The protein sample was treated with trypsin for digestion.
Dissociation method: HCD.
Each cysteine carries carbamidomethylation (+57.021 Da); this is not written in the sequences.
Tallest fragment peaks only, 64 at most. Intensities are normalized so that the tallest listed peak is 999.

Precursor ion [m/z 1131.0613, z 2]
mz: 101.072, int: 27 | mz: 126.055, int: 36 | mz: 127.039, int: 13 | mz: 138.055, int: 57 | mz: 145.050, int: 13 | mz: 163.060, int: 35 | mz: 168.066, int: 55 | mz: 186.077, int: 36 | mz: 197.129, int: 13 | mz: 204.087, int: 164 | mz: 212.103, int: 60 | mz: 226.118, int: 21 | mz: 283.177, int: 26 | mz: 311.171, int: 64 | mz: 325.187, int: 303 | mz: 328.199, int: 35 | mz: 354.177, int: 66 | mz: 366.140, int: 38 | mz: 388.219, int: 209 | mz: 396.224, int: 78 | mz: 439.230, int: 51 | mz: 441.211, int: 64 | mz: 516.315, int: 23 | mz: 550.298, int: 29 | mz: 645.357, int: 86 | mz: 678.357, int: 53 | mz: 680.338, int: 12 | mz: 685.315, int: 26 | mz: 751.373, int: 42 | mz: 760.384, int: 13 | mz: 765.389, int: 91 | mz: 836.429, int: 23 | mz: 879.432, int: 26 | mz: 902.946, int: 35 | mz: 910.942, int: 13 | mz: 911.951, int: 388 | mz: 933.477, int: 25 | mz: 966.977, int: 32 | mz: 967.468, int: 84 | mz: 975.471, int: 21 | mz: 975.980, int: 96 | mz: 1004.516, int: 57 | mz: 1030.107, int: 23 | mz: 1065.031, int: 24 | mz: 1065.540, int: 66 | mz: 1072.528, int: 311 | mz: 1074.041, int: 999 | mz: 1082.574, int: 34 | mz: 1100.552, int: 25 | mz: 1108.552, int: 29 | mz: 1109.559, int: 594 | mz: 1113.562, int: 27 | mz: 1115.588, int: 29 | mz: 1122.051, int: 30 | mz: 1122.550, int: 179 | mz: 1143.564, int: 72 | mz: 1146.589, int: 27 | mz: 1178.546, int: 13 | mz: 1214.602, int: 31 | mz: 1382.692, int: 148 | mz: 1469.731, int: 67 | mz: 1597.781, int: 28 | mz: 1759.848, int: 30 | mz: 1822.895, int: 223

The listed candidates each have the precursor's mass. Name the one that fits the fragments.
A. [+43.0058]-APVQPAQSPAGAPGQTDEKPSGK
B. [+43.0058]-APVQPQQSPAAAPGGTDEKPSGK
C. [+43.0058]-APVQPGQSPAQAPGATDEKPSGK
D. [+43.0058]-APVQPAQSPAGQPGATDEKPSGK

[+43.0058]-APVQPQQSPAAAPGGTDEKPSGK, candidate B. b and y ions matched: 13 for A, 19 for B, 11 for C and 12 for D.

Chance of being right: 99%
Peaks accounted for: 101.072 Q immonium | 197.129 int(PV) | 212.103 b2 | 226.118 int(QP) | 283.177 a3 | 311.171 b3 | 325.187 int(PVQ) | 354.177 int(QPQ) | 388.219 y4 | 439.230 b4 | 441.211 int(PQQS) | 516.315 y5 | 550.298 int(PVQPQ) | 645.357 y6 | 678.357 int(PVQPQQ) | 760.384 y7 | 879.432 b8 | 902.946 y19-H2O^2+ | 911.951 y19^2+ | 966.977 y20-H2O^2+ | 967.468 y20-NH3^2+ | 975.471 y10 | 975.980 y20^2+ | 1065.031 y22-H2O^2+ | 1072.528 y11 | 1074.041 y22^2+ | 1100.552 b11-H2O | 1122.051 parent-H2O^2+ | 1122.550 parent-NH3^2+ | 1143.564 y12 | 1214.602 y13 | 1382.692 y15 | 1469.731 y16 | 1597.781 y17 | 1822.895 y19